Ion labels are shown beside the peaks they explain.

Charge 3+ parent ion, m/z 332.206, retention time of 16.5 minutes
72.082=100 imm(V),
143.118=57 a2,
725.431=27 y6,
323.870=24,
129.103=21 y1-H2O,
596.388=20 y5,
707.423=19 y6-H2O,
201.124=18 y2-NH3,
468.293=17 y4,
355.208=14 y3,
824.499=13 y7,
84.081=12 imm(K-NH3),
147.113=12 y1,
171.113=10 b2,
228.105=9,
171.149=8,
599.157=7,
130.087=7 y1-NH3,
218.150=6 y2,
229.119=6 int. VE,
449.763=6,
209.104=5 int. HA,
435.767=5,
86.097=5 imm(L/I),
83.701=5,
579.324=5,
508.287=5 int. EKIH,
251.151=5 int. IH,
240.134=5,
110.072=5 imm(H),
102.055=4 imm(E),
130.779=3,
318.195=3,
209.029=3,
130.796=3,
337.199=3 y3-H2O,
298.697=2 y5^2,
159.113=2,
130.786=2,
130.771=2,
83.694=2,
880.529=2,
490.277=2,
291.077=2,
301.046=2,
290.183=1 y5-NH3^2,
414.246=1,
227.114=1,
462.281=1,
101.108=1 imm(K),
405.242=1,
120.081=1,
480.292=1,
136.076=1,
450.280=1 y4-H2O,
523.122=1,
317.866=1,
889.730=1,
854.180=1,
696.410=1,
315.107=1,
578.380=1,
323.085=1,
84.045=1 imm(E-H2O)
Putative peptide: AVVEKIHAK
How sure: 0.99
Could also be: none
Mods: none; Elemental formula: C45H79N13O12; Matched intensity: 77%; Cleavages seen: 7 of 8; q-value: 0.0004; Observed mass: 993.596 Da; Order taken from the database: A1-V2

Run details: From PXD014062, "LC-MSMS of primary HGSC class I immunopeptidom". Origin (species): Homo sapiens. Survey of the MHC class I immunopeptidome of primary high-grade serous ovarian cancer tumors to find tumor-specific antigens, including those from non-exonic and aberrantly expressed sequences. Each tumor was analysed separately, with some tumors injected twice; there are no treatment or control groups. Recorded for this sample: material: ovarian tumor tissue; clinical group: high-grade serous ovarian carcinoma; extract: MHC class I immunoprecipitated peptides (W6/32). The peptides were measured without protease digestion. Spectra were acquired on Q Exactive HF.